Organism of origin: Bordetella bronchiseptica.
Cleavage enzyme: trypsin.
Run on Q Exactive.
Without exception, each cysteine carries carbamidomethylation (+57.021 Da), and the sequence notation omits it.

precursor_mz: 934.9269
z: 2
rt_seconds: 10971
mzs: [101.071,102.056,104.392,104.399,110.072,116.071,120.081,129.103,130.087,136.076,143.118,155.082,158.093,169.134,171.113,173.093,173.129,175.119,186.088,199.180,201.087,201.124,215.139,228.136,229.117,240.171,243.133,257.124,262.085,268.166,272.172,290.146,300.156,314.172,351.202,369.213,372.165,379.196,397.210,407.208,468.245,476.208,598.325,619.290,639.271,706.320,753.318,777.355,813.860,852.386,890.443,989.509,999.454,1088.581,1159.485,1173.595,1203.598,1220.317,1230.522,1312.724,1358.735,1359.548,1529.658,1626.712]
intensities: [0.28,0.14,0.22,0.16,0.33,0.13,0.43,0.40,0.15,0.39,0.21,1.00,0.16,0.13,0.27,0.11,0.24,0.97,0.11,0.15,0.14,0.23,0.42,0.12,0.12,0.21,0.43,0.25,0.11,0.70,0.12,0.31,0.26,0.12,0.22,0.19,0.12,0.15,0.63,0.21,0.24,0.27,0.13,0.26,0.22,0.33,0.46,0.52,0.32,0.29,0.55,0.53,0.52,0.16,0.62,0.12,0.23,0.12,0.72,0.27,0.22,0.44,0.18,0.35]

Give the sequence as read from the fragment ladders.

The precursor at m/z 934.9269, charge 2+, has a neutral mass of 1867.839 Da.

y series (read from the C-terminus; start 19.018, water plus a proton):
y1 175.119: +156.101 = R
y2 290.146: +115.027 = D
y(n) 476.208: +186.062 = a gap that could be W, or A + D, or E + G
y(n) 639.271: +163.063 = Y
y(n) 753.318: +114.047 = N
y(n) 852.386: +99.068 = V
y(n) 999.454: +147.068 = F
y(n) 1159.485: +160.031 = C(+57.02)
y(n) 1230.522: +71.037 = A
y(n) 1359.548: +129.026 = E
y(n) 1529.658: +170.110 = a gap that could be A + V, or G + L/I
y(n) 1626.712: +97.054 = P
Last y ion to whole peptide (MH+): 242.13 = a gap that could be E + L/I, or K + N

Stepping through the b ions from the N-terminus, beginning from a proton (1.007):
b2 243.133: +242.126 = a gap that could be E + L/I, or K + N
b4 397.210: +154.077 = a gap that could be G + P

Given the precursor mass, the b ion at 397.210 and the y ion at 1529.658 break bonds that are 57.01 apart: G
Given the precursor mass, the b ion at 397.210 and the y ion at 1359.548 break bonds that are 113.10 apart: L/I

Sequence with mass gaps: {242.126}PGLEACFVNY{186.062}DR. I and L are not distinguished.

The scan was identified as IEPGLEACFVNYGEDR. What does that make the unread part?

242.126 Da is IE, whose residues add up to 242.127.
186.062 Da is GE, whose residues add up to 186.064.
Whole peptide: calculated 1867.841 Da, measured 1867.839.

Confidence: high, 99%
Peak annotations:
- 175.119: y(1)
- 290.146: y(2)
- 476.208: y(4)
- 639.271: y(5)
- 753.318: y(6)
- 852.386: y(7)
- 999.454: y(8)
- 1159.485: y(9)
- 1230.522: y(10)
- 1359.548: y(11)
- 1529.658: y(13)
- 1626.712: y(14)
- 813.860: y(14)++
- 243.133: b(2)
- 397.210: b(4)
- 158.093: y(1)-NH3
- 379.196: b(4)-H2O
- 215.139: a(2)
- 369.213: a(4)
- 143.118: int. GL-CO
- 155.082: int. PG
- 171.113: int. GL
- 173.093: int. EA-CO
- 201.087: int. EA
- 268.166: int. PGL
- 300.156: int. GLE
- 314.172: int. LEA
- 468.245: int. PGLEA
- 102.056: imm(E)
- 120.081: imm(F)
- 136.076: imm(Y)
Probable co-eluting peptide: AGQM(ox)DFDVVIASPDTMR, 2+, precursor 934.93. Ions: b(3) 257.124, y(3) 407.208, y(5) 619.290, y(6) 706.320, y(7) 777.355, y(8) 890.443, y(9) 989.509, y(10) 1088.581, y(11) 1203.598